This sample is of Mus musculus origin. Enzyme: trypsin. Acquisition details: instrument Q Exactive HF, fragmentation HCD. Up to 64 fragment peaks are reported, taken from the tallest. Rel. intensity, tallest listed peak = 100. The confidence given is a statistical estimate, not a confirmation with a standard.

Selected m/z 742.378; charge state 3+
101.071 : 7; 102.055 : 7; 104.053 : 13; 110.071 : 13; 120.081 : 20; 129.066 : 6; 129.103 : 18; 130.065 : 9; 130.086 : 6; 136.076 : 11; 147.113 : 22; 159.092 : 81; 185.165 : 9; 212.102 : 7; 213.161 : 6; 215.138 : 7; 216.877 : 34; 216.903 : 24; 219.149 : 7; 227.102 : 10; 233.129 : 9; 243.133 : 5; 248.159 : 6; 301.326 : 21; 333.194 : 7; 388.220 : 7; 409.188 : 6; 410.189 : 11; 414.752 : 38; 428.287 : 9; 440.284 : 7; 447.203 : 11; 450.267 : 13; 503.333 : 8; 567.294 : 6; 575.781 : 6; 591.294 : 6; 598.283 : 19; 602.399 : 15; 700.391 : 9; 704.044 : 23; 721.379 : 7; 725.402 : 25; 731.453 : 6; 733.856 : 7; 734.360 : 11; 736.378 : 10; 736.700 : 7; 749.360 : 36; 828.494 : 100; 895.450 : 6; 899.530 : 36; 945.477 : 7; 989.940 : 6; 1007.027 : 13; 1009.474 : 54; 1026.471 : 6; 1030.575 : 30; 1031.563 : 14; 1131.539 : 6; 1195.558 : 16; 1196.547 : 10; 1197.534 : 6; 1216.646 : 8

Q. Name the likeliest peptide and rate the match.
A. RSTM[+15.9949]VGTPYWMAPEVVTRK [very strong]

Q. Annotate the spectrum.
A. 828.494 [y7], 159.092 [immonium W], 1009.474 [b9], 414.752 [y7²⁺], 749.360 [b7], 899.530 [y8], 1030.575 [y9], 147.113 [y1], 598.283 [b10²⁺], 129.103 [y1-H2O], 1195.558 [b10], 602.399 [y5], 104.053 [immonium M], 450.267 [y8²⁺], 136.076 [immonium Y], 447.203 [internal PYW], 736.378 [prec-H2O³⁺], 227.102 [internal PE], 1216.646 [y10], 503.333 [y4], 736.700 [prec-NH3³⁺], 945.477 [b9-CH4SO], 102.055 [immonium E], 731.453 [y6], 591.294 [b5], 130.086 [y1-NH3]